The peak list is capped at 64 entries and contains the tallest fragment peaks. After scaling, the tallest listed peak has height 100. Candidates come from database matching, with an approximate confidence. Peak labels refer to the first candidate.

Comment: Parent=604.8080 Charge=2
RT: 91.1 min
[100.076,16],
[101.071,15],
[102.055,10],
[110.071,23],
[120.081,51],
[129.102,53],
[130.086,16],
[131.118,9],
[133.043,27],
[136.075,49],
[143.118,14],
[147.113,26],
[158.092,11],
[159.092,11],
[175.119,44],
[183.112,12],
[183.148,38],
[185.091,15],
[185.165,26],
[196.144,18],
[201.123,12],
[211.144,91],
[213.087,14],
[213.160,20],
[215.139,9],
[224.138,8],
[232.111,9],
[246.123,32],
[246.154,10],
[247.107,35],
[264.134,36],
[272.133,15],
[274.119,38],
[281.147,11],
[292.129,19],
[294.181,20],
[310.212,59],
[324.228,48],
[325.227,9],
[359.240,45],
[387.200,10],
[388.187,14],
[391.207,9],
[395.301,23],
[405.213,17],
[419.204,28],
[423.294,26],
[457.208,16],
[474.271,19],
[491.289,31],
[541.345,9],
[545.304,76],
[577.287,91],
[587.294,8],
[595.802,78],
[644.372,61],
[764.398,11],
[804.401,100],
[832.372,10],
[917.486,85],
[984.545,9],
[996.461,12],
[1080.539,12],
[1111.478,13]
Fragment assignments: 101.07 [a(1)+], 133.04 [immonium C(cam)], 136.08 [immonium Y], 158.09 [y(1)-NH3+], 175.12 [y(1)+], 246.15 [y(2)+], 264.13 [a(2)+], 274.12 [b(2)-H2O+], 292.13 [b(2)+], 359.24 [y(3)+], 387.20 [b(3)-H2O+], 388.19 [b(3)-NH3+], 405.21 [b(3)+], 474.27 [y(4)+], 545.30 [y(5)+], 595.80 [precursor-H2O++], 644.37 [y(6)+], 804.40 [y(7)+], 832.37 [b(7)-H2O+], 917.49 [y(8)+], 1080.54 [y(9)+]
Best candidate: QYLC[+57.0215]VADLAR
ID confidence: near certain, 99%
Other contenders: none found
Modified residues: carbamidomethylation on C4
Molecular formula: C52H85N15O16S
Precursor mass error: -0.4 ppm
Bond coverage: 9 of 9
Protein match: SID1 transmembrane family member 2 (Sidt2, Q8CIF6)
Location: 427-436
Species: Mus musculus
Neutral mass: 1207.601 Da
Order not fixed by the main ion series: none

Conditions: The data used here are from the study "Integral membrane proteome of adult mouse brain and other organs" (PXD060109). The material is from Mus musculus. Recorded for this sample: genotype: wild type; material: intestine; extract: integral membrane fraction (carbonate-extracted); time: adult. Digestion was done with trypsin.